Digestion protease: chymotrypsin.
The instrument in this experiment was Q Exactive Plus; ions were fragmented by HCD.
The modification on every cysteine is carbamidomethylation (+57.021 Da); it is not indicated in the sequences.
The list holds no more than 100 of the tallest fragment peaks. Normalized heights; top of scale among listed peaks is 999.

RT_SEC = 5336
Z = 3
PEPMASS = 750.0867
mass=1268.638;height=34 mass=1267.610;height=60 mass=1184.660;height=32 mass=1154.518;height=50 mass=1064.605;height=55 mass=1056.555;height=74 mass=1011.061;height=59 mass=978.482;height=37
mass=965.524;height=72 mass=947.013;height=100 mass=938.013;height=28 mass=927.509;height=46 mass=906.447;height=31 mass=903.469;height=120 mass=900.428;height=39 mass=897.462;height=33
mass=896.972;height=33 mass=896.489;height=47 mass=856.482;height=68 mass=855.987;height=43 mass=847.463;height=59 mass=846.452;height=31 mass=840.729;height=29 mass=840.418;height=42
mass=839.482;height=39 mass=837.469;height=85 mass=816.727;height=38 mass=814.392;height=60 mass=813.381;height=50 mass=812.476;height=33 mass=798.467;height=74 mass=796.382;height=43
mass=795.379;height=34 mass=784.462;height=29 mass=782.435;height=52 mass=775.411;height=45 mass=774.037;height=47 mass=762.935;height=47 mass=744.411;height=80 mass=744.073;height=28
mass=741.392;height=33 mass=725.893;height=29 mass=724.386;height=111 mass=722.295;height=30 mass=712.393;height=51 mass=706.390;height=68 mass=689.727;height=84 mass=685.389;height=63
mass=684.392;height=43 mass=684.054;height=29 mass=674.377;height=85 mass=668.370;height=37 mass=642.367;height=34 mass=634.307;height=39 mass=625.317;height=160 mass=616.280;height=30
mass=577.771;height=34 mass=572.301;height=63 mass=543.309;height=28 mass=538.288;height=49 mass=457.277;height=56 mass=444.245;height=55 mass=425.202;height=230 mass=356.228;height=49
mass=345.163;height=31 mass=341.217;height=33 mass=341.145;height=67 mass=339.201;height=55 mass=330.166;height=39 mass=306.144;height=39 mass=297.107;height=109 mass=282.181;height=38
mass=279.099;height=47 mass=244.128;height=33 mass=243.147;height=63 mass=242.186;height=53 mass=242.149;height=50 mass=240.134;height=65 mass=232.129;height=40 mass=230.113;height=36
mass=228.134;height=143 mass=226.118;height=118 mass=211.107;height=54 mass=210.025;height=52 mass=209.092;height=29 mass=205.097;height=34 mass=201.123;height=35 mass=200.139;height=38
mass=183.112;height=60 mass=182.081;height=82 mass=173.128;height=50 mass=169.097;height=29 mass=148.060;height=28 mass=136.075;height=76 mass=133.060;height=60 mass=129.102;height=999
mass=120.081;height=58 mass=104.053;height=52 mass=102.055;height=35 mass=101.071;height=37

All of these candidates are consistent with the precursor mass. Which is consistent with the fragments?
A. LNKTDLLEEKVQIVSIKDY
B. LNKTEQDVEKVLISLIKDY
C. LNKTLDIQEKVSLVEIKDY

Final answer: A, LNKTDLLEEKVQIVSIKDY. The number of matched b and y ions is 28 for A, 11 for B and 15 for C.

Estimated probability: 99%
Labelled peaks: {"y3": 425.202, "y5": 625.317, "b2": 228.134, "y6": 724.386, "y2": 297.107, "y16^2+": 947.013, "y7": 837.469, "y17^3+": 674.377, "y1": 182.081, "precursor-NH3^3+": 744.411, "imm. Y": 136.075, "b9": 1056.555, "b7": 798.467, "y8": 965.524, "b15^2+ M+1": 856.482, "b12^2+": 706.390, "b5": 572.301, "NK internal": 243.147, "b6": 685.389, "SI-H2O internal": 183.112, "b15-NH3^2+": 847.463, "y17^2+": 1011.061, "b4": 457.277, "y9": 1064.605, "b3-NH3": 339.201, "SIKD internal": 444.245, "b2-NH3": 211.107, "IK internal": 242.186, "y13^2+": 782.435, "y18^3+": 712.393, "QI internal": 242.149, "SI-CO internal": 173.128, "b3": 356.228, "y4": 538.288, "y15^2+": 896.489, "b13^2+": 762.935, "y2-H2O": 279.099, "b8": 927.509, "b15^2+": 855.987, "TDL internal": 330.166, "a2": 200.139, "imm. Q": 101.071, "SI internal": 201.123, "imm. E": 102.055, "b11^2+": 642.367, "b14^2+": 812.476, "VQI internal": 341.217, "KD internal": 244.128, "b10": 1184.660, "y12^2+": 725.893, "y16-H2O^2+": 938.013, "precursor-H2O^3+": 744.073}